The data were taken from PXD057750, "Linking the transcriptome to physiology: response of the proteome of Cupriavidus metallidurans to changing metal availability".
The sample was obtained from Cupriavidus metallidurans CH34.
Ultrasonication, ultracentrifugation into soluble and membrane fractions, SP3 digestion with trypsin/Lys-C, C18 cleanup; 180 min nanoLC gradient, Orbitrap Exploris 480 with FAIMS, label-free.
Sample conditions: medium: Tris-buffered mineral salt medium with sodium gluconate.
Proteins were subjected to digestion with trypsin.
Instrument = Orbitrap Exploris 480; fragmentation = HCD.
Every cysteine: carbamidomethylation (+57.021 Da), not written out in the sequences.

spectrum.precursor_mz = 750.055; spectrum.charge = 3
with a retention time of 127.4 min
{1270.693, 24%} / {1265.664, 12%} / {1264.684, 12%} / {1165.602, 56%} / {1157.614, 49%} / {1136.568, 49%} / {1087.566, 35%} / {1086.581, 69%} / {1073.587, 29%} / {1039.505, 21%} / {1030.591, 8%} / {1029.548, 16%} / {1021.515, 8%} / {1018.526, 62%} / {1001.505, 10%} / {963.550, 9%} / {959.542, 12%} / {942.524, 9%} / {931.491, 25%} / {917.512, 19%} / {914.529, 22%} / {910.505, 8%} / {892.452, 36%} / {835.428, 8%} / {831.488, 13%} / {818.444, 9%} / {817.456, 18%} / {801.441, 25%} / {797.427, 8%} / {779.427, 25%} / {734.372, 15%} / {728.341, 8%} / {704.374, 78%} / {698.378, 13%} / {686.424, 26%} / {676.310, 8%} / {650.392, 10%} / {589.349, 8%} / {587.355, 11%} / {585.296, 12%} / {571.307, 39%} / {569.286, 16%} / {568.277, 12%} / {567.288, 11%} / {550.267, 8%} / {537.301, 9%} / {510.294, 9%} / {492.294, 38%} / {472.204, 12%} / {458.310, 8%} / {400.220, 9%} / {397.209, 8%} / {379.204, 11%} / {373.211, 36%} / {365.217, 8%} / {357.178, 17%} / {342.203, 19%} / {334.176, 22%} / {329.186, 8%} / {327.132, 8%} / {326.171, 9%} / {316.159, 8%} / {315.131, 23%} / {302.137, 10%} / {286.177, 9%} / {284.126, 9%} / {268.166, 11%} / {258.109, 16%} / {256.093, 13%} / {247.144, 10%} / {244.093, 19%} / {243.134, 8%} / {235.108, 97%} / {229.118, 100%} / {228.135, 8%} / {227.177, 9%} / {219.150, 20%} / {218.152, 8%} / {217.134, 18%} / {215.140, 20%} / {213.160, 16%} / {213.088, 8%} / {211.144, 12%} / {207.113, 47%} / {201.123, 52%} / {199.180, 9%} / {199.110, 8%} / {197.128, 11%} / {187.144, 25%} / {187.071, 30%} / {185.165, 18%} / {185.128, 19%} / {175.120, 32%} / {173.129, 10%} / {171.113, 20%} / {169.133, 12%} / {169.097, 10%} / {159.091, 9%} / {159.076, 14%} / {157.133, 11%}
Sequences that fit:
* GNQTALLVSDLPFGTYPTPEK | 0.90
PTMs: none | Molecular formula: C102H158N24O33 | Share of listed intensity explained: 23% | Bond coverage: 9 of 20 | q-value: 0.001 | Organism: Cupriavidus metallidurans | Neutral mass: 2247.143 Da | Order taken from the database: G1-L6, V8-L11, P17-T18, P19-K21
Fragment annotation: 373.211 y3 +PEK, 571.307 y5 +PT, 734.372 y6 +Y, 835.428 y7 +T, 892.452 y8 +G, 1039.505 y9 +F, 1136.568 y10 +P, 585.296 b6, 698.378 b7 +L, 229.118 y4-NH3++, 1021.515 y9-H2O, 1087.566 y20-NH3++, 567.288 b6-H2O, 568.277 b6-NH3, 779.427 b8-H2O, 268.166 TAL-H2O internal, 284.126 VSD-H2O internal, 286.177 TAL internal, 302.137 VSD internal, 326.171 DLP internal